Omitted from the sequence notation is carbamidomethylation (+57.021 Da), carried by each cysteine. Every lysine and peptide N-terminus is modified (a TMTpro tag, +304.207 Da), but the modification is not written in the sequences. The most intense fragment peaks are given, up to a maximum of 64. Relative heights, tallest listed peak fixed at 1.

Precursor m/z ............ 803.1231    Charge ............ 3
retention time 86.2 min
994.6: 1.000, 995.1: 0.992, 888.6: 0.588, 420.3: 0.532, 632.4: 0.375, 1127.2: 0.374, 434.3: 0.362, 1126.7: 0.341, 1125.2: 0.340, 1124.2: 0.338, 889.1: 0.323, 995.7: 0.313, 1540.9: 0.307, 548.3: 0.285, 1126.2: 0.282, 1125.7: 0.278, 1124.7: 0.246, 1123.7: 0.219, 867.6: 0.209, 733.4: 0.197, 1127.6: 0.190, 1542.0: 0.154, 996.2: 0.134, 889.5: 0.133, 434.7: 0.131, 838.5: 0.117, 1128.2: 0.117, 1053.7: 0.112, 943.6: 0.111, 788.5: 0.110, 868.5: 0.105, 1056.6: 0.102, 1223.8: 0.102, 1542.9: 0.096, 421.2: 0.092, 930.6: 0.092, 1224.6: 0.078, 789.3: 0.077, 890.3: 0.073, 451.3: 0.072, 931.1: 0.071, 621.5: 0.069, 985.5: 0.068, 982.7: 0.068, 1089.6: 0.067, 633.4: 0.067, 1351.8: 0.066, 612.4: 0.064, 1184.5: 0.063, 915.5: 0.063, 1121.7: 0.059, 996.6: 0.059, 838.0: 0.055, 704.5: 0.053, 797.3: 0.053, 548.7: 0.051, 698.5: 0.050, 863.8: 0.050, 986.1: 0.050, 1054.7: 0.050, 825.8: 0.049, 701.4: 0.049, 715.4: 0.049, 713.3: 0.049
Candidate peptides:
- DPDTPLLQGIADYRPK	0.99
Calculated mass: 2406.3404 Da
Mass error: +2.9 ppm
Matched intensity: 46%
Peak assignments: 420.3 -> b1; 421.2 -> b1 isotope; 434.3 -> y4++ or y1-NH3; 451.3 -> y1; 548.3 -> y2; 621.5 -> b9++; 632.4 -> b3; 633.4 -> b3 isotope; 704.5 -> y3; 715.4 -> b4-H2O; 733.4 -> b4; 797.3 -> p-H2O+++; 838.0 -> y12++; 867.6 -> y4; 868.5 -> y4 isotope; 888.6 -> y13++; 930.6 -> b14++; 943.6 -> b6; 982.7 -> y5; 994.6 -> y15++; 1053.7 -> y6; 1054.7 -> y6 isotope; 1056.6 -> b7; 1223.8 -> y8; 1351.8 -> y9; 1540.9 -> b12; 1542.0 -> b12 isotope

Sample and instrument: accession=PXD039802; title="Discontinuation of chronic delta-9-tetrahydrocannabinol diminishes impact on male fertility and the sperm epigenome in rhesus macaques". The sample originates from Macaca mulatta. Seminal fluid proteins digested on S-Trap micro with trypsin, labelled with TMTpro 18-plex in two plexes with pooled references; 2D reversed-phase fractionation (20 fractions), 140-min LC, Orbitrap Fusion SPS-MS3. Recorded for this sample: run type: fraction series; material: seminal fluid; mixed conditions: pre-THC, moderate THC, heavy THC and post-discontinuation samples plus pooled reference. Proteolytic enzyme: trypsin. The instrument was Orbitrap Fusion. Fragments were measured at unit resolution, so match them within 0.5 m/z.